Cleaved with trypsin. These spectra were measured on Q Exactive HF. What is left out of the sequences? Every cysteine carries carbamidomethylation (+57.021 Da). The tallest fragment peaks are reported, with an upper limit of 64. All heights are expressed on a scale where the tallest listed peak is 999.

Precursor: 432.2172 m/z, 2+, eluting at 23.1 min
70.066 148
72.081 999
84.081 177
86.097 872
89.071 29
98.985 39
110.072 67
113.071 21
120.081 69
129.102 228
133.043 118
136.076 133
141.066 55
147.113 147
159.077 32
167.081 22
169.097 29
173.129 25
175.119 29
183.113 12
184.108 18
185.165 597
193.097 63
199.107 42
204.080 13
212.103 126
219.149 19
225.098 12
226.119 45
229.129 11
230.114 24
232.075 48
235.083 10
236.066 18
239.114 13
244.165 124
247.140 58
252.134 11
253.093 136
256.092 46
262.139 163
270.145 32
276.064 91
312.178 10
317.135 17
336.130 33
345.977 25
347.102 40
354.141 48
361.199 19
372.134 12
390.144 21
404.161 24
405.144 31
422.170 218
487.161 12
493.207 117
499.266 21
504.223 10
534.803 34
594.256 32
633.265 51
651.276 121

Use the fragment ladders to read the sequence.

Precursor (2+) at m/z 432.2172: neutral mass 862.420 Da.

y ions: C-terminus first, starting mass water plus a proton (19.018):
y1 147.113: +128.095 = K
y2 262.139: +115.026 = D
y3 422.170: +160.031 = C(+57.02)
y4 493.207: +71.037 = A
y5 594.256: +101.049 = T
y6 651.276: +57.020 = G
Remainder from the last y ion to MH+: 212.15 = a mass that would fit L/I + V

From these steps alone: (212.15 Da)GTACDK.

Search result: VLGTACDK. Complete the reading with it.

VL accounts for the 212.15 gap (calc. 212.152).
Total: 862.422 Da calculated, 862.420 Da from the precursor.

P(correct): 99%
Peak identities: 72.08 V immonium, 84.08 K-NH3 immonium, 86.10 L/I immonium, 129.10 y1-H2O, 133.04 C(cam) immonium, 141.07 internal-GT-H2O, 147.11 y1, 159.08 internal-GT, 185.17 a2, 204.08 internal-AC-CO, 212.10 internal-GTA-H2O, 230.11 internal-GTA, 232.08 internal-AC, 262.14 y2, 276.06 internal-CD, 317.14 y6-H2O^2+, 347.10 internal-ACD, 390.14 internal-GTAC, 404.16 y3-H2O, 405.14 y3-NH3, 422.17 y3, 493.21 y4, 594.26 y5, 633.27 y6-H2O, 651.28 y6